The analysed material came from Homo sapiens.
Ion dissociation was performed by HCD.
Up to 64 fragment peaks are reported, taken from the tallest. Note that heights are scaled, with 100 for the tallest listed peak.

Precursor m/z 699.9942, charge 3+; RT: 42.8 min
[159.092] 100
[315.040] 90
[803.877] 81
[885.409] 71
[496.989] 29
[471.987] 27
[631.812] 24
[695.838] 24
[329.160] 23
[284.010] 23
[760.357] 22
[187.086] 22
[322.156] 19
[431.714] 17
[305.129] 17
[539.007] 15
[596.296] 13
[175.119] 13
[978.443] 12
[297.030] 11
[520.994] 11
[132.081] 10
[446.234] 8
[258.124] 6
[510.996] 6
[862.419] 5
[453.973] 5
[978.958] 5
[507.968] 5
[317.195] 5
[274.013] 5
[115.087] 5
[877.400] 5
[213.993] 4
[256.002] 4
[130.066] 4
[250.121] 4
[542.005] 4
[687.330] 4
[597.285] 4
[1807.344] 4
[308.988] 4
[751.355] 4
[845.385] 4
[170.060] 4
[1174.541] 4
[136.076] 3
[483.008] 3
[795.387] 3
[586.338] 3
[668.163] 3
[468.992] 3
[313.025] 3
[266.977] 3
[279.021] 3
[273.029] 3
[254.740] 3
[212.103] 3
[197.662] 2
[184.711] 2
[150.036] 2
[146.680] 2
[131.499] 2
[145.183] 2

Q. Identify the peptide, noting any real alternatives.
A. AAWYSEQASIEMREEAAR [very high, 99%]

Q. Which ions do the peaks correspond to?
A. 175.119 -> y1; 317.195 -> y3; 446.234 -> y4; 862.419 -> y7; 431.714 -> y7(2+); 596.296 -> y10(2+); 631.812 -> y11(2+); 695.838 -> y12(2+); 760.357 -> y13(2+); 803.877 -> y14(2+); 885.409 -> y15(2+); 978.443 -> y16(2+); 329.160 -> b3; 845.385 -> y7-NH3; 1174.541 -> y10-NH3; 687.330 -> y12-NH3(2+); 751.355 -> y13-H2O(2+); 115.087 -> a2; 258.124 -> AW internal; 136.076 -> Imm-Y; 159.092 -> Imm-W

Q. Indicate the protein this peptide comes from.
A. C-terminal-binding protein 1 (CTBP1, Q13363), residues 316 to 333.

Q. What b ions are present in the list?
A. b3.